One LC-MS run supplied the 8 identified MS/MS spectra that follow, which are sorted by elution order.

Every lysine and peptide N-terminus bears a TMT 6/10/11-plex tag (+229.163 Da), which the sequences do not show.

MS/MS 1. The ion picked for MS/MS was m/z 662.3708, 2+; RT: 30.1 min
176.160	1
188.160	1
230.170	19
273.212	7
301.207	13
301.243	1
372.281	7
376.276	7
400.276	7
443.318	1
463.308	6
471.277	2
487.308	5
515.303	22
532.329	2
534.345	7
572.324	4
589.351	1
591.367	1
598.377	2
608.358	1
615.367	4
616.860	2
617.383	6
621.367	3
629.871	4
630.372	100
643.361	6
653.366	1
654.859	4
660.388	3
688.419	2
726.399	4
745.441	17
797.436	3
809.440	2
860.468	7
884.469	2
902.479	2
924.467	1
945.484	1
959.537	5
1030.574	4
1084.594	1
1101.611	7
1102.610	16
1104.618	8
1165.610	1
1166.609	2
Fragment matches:
376.276	y1
463.308	y2
534.345	y3
809.440	y6
924.467	y7
301.207	b1
400.276	b2
515.303	b3
572.324	b4
643.361	b5
617.383	y4-64
688.419	y5-64
745.441	y6-64
860.468	y7-64
959.537	y8-64
726.399	b6-64
797.436	b7-64
884.469	b8-64
273.212	a1
372.281	a2
487.308	a3
615.367	a5
630.372	precursor-64(2+)
653.366	precursor-18(2+)
230.170	intact tag
Rank 1: AVDGAM[Oxidation]ASK - 99%
Modified residues: oxidation on M6
Theoretical neutral mass: 1322.7270 Da
Mass error: +0.0 ppm
Source protein: Succinate-semialdehyde dehydrogenase (Ssadh, Q9VBP6)
Residues the ladder does not order: none

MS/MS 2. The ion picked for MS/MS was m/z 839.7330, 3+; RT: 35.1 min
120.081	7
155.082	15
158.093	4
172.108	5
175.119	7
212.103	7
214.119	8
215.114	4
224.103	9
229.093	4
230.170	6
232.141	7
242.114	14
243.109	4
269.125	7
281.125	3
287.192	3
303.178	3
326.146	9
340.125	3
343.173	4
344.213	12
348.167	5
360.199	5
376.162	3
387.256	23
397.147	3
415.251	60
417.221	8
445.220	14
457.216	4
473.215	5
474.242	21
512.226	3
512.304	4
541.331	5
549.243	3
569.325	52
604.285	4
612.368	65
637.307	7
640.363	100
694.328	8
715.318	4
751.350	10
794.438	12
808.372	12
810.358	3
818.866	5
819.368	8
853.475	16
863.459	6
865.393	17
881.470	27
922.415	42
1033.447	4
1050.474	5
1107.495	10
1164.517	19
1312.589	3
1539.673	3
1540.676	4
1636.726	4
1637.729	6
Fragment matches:
175.119	y1
232.141	y2
303.178	y3
360.199	y4
417.221	y5
474.242	y6
637.307	y7
694.328	y8
751.350	y9
808.372	y10
865.393	y11
922.415	y12
1050.474	y13
1107.495	y14
1164.517	y15
1539.673	y20
1636.726	y21
818.866	y21(2+)
287.192	b1
344.213	b2
415.251	b3
512.304	b4
569.325	b5
640.363	b6
794.438	b8
881.470	b9
158.093	y1-17
215.114	y2-17
343.173	y4-17
457.216	y6-17
1033.447	y13-17
810.358	y21-17(2+)
863.459	b9-18
387.256	a3
541.331	a5
612.368	a6
853.475	a9
155.082	int(PG)
212.103	int(PGG)
224.103	int(PGS-18)
229.093	int(GGGG)
242.114	int(PGS)
243.109	int(GGQ)
269.125	int(PGGG)
326.146	int(PGGGG)
473.215	int(PGGGGF)
120.081	immonium F
230.170	intact tag
819.368	y21(2+)+i
1540.676	y20+i
1637.729	y21+i
Rank 1: GGAPGAPGSPGGGGFGGQGGGGGYGGGAGR - 99%
Modified residues: only the fixed ones
Theoretical neutral mass: 2516.1744 Da
Mass error: +1.1 ppm
Residues the ladder does not order: P7-G8, G11-F15

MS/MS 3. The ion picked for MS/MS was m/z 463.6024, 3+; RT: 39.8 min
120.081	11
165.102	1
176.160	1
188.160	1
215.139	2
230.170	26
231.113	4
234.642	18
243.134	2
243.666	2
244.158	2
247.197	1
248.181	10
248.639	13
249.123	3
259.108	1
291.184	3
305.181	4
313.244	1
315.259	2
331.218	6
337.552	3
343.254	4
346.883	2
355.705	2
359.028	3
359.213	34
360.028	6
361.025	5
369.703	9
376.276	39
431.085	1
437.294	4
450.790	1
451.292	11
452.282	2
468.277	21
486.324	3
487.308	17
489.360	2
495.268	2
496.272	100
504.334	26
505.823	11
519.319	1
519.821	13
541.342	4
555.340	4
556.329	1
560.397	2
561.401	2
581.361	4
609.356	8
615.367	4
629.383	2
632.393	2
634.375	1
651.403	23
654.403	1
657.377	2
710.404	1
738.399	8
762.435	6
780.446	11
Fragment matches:
376.276	y1
504.334	y2
651.403	y3
780.446	y4
359.213	b1
496.272	b2
248.639	b2(2+)
609.356	b3
305.181	b3(2+)
738.399	b4
369.703	b4(2+)
486.324	y2-18
487.308	y2-17
244.158	y2-17(2+)
634.375	y3-17
762.435	y4-18
331.218	a1
468.277	a2
581.361	a3
710.404	a4
215.139	int(IE-28)
243.134	int(IE)
120.081	immonium F
230.170	intact tag
Rank 1: EHIEFQK - 99%
Modified residues: only the fixed ones
Theoretical neutral mass: 1387.7865 Da
Mass error: -0.8 ppm
Residues the ladder does not order: none

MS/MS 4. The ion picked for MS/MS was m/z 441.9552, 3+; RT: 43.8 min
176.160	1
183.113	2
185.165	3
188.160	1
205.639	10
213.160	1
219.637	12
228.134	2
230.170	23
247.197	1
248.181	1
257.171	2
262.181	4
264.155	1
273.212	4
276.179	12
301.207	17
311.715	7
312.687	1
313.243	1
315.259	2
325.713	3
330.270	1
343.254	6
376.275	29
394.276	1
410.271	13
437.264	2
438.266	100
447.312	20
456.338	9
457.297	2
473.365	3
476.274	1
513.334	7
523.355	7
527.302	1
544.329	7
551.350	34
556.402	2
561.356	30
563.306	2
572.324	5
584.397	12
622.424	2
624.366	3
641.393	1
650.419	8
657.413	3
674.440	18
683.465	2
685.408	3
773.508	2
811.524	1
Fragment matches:
376.275	y1
447.312	y2
561.356	y3
674.440	y4
773.508	y5
301.207	b1
438.266	b2
219.637	b2(2+)
551.350	b3
276.179	b3(2+)
650.419	b4
325.713	b4(2+)
544.329	y3-17
657.413	y4-17
273.212	a1
410.271	a2
523.355	a3
622.424	a4
185.165	int(LV-28)
213.160	int(LV)
228.134	int(LN)
230.170	intact tag
Rank 1: AHLVLNAK - 99%
Modified residues: only the fixed ones
Theoretical neutral mass: 1322.8440 Da
Mass error: -0.2 ppm
Source protein: Glutathione S transferase O3 (GstO3, Q9VSL2)
Residues the ladder does not order: none

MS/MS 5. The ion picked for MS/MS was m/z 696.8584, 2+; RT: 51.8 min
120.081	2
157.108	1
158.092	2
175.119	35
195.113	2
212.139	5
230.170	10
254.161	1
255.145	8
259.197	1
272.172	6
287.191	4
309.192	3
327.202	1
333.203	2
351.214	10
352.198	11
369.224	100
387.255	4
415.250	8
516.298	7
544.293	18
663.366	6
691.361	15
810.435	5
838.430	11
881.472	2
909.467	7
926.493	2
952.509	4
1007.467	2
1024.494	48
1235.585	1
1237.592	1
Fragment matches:
175.119	y1
272.172	y2
369.224	y3
287.191	b1
415.250	b2
544.293	b3
691.361	b4
838.430	b5
909.467	b6
1024.494	b7
157.108	y1-18
158.092	y1-17
254.161	y2-18
255.145	y2-17
351.214	y3-18
352.198	y3-17
1007.467	b7-17
259.197	a1
387.255	a2
516.298	a3
663.366	a4
810.435	a5
881.472	a6
195.113	int(PP)
120.081	immonium F
230.170	intact tag
Rank 1: GQEFFADPPR - 99%
Modified residues: only the fixed ones
Theoretical neutral mass: 1391.7037 Da
Mass error: -1.0 ppm
Source protein: GH23780p (ND-15, Q7K1C0)
Residues the ladder does not order: none

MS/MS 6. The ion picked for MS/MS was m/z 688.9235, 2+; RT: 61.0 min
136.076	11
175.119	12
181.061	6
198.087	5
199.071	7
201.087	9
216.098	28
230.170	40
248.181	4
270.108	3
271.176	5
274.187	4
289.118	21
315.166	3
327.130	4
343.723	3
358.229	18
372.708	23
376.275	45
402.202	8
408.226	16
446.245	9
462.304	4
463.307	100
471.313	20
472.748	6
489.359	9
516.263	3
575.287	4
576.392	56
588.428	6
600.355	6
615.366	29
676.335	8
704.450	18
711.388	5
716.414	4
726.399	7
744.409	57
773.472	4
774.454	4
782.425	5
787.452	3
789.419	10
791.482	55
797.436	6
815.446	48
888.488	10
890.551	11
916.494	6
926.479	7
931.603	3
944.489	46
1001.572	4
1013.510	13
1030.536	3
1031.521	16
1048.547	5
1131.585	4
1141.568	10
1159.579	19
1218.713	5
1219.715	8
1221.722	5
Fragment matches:
376.275	y1
489.359	y2
588.428	y3
931.603	y6
446.245	b2
575.287	b3
676.335	b4
789.419	b5
888.488	b6
1001.572	b7
230.170	intact tag
Rank 1: TDETIVLK - 90%
Modified residues: only the fixed ones
Theoretical neutral mass: 1375.8328 Da
Mass error: -0.3 ppm
Source protein: GH01043p (Dmel\CG8064, Q9VE98)
Residues the ladder does not order: T1-D2

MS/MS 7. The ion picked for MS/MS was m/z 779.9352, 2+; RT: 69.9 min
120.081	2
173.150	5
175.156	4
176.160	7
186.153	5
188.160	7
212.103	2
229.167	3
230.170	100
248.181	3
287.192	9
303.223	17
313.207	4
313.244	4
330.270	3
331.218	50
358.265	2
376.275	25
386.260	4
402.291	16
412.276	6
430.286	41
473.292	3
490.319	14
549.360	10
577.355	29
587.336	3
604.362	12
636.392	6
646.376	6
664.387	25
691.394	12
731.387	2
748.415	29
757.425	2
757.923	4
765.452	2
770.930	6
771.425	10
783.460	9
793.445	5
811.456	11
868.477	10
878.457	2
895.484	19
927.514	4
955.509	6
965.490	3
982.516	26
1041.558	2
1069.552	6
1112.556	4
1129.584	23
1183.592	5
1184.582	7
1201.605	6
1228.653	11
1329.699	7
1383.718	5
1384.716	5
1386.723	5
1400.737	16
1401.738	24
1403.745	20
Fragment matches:
376.275	y1
490.319	y2
604.362	y3
691.394	y4
748.415	y5
895.484	y6
982.516	y7
1129.584	y8
1228.653	y9
331.218	b1
430.286	b2
577.355	b3
664.387	b4
811.456	b5
868.477	b6
955.509	b7
1069.552	b8
1183.592	b9
358.265	y1-18
473.292	y2-17
587.336	y3-17
731.387	y5-17
878.457	y6-17
965.490	y7-17
1112.556	y8-17
412.276	b2-18
646.376	b4-18
793.445	b5-18
303.223	a1
402.291	a2
549.360	a3
636.392	a4
783.460	a5
927.514	a7
1041.558	a8
770.930	precursor-18(2+)
771.425	precursor-17(2+)
120.081	immonium F
230.170	intact tag
Rank 1: TVFSFGSNNK - 99%
Modified residues: only the fixed ones
Theoretical neutral mass: 1557.8557 Da
Mass error: +0.1 ppm
Source protein: 26S proteasome non-ATPase regulatory subunit 2 (Rpn1, Q9VW54)
Residues the ladder does not order: none

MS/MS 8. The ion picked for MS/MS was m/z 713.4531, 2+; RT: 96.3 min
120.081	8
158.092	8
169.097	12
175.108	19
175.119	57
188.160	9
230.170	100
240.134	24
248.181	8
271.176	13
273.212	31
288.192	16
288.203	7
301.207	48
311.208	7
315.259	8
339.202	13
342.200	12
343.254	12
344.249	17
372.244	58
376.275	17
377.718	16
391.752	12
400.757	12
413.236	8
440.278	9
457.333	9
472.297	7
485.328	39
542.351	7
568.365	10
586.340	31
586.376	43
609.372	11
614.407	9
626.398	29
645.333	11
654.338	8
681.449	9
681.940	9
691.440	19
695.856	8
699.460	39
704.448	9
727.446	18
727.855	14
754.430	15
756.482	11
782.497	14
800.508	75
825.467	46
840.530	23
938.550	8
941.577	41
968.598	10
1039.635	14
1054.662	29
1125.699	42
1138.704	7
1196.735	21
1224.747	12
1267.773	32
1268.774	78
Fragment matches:
175.119	y1
288.203	y2
626.398	y6
727.446	y7
840.530	y8
941.577	y9
1054.662	y10
1125.699	y11
301.207	b1
372.244	b2
485.328	b3
586.376	b4
699.460	b5
800.508	b6
968.598	b8
1039.635	b9
1138.704	b10
158.092	y1-17
271.176	y2-17
609.372	y6-17
568.365	b4-18
681.449	b5-18
782.497	b6-18
273.212	a1
344.249	a2
457.333	a3
704.448	precursor-18(2+)
169.097	int(PA)
240.134	int(PAA)
339.202	int(PAAV)
413.236	int(TLTP)
230.170	intact tag
Rank 1: AALTLTPAAVLR - 99%
Modified residues: only the fixed ones
Theoretical neutral mass: 1424.8918 Da
Mass error: -0.1 ppm
Source protein: Iron-sulfur cluster assembly 1 homolog, mitochondrial (MagR, Q8T3X9)
Residues the ladder does not order: P7-A8

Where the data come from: This sample is of Drosophila melanogaster origin. The proteins underwent trypsin digestion. These are HCD spectra acquired on Orbitrap Fusion.